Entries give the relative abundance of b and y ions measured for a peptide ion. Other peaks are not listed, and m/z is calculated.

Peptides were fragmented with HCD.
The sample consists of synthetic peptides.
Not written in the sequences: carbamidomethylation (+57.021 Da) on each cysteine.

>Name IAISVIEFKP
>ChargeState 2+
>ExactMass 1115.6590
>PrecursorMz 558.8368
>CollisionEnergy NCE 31
Peak m/z, Height, label
116.071, 439, y1+
185.128, 999, b2+
244.166, 253, y2+
298.213, 107, b3+
391.234, 138, y3+
484.313, 111, b5+
520.277, 126, y4+
633.361, 269, y5+
726.440, 22, b7+
732.429, 203, y6+
819.461, 671, y7+
932.545, 415, y8+
1003.582, 290, y9+
$$$$

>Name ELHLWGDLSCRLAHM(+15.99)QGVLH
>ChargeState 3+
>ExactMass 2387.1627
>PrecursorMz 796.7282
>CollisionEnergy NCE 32
Peak m/z, Height, label
156.077, 999, y1+
243.134, 41, b2+
269.161, 364, y2+
368.229, 41, y3+
380.193, 897, b3+
425.251, 41, y4+
493.277, 307, b4+
679.356, 86, b5+
700.345, 34, y6+
769.390, 245, y13++
776.390, 81, b13++
826.903, 35, y14++
837.404, 79, y7+
851.405, 36, b7+
855.414, 192, y15++
948.454, 457, y16++
964.489, 81, b8+
1004.996, 218, y17++
1060.512, 133, b18++
1073.525, 88, y18++
1117.054, 41, b19++
$$$$

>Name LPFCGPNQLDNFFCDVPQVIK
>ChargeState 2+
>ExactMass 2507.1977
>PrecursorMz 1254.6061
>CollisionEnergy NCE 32
Peak m/z, Height, label
211.144, 139, b2+
260.197, 123, y2+
359.265, 110, y3+
518.243, 87, b4+
584.377, 999, y5+
683.445, 224, y6+
914.419, 128, b8+
958.503, 77, y8+
1105.571, 148, y9+
1198.064, 82, y20++
1366.682, 92, y11+
1481.709, 110, y12+
1550.710, 79, b13+
$$$$

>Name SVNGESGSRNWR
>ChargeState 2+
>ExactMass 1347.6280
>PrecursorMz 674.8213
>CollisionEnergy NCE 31
Peak m/z, Height, label
175.119, 762, y1+
187.108, 406, b2+
301.151, 189, b3+
358.172, 123, b4+
361.198, 169, y2+
431.718, 999, y7++
475.241, 184, y3+
524.750, 125, y9++
581.771, 431, y10++
874.401, 129, b9+
988.444, 200, b10+
1162.535, 111, y10+
1174.524, 152, b11+
$$$$

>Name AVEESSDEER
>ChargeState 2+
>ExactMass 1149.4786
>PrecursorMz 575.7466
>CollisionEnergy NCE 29
Peak m/z, Height, label
171.113, 560, b2+
175.119, 272, y1+
300.155, 77, b3+
433.204, 110, y3+
540.228, 79, y9++
548.231, 120, y4+
635.263, 289, y5+
722.295, 473, y6+
851.338, 400, y7+
980.380, 999, y8+
$$$$

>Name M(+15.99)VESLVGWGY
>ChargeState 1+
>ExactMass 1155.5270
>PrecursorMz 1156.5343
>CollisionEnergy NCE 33
Peak m/z, Height, label
239.103, 42, y2+
247.111, 912, b2+
376.154, 999, b3+
425.182, 75, y3+
463.186, 527, b4+
482.203, 25, y4+
576.270, 245, b5+
581.272, 48, y5+
675.338, 58, b6+
732.360, 55, b7+
918.439, 19, b8+
975.460, 23, b9+
$$$$

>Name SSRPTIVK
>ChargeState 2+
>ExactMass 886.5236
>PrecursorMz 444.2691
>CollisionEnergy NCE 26
Peak m/z, Height, label
147.113, 785, y1+
175.071, 299, b2+
246.181, 309, y2+
331.172, 46, b3+
529.273, 194, b5+
557.366, 50, y5+
642.357, 999, b6+
741.425, 860, b7+
$$$$

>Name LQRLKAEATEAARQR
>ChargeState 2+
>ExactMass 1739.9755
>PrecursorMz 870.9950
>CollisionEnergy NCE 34
Peak m/z, Height, label
175.119, 765, y1+
242.150, 538, b2+
303.178, 564, y2+
398.251, 856, b3+
459.279, 157, y3+
511.335, 133, b4+
601.353, 624, y5+
639.430, 241, b5+
719.910, 966, b13++
750.424, 213, y13++
783.939, 999, b14++
814.453, 169, y14++
839.510, 777, b7+
902.480, 519, y8+
910.547, 145, b8+
1102.560, 240, y10+
1140.637, 565, b10+
1211.674, 165, b11+
1230.655, 220, y11+
1282.711, 199, b12+
1343.739, 316, y12+
$$$$